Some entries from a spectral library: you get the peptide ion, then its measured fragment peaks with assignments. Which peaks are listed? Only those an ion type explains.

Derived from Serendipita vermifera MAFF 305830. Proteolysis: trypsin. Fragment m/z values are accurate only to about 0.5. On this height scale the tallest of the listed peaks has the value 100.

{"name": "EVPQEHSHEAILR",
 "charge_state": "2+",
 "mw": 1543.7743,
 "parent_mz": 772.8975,
 "mz_array": [601.45, 650.08, 659.05, 708.47, 738.53, 764.09, 825.55, 962.60, 963.60],
 "intensity_array": [1, 3, 51, 8, 2, 100, 3, 4, 2],
 "ion": ["y5", "y11-H2O++", "y11++", "y12++", "y6", "precursor-H2O++", "y7", "y8", "y8 iso1"]}
Confidence in the match: confident, 99%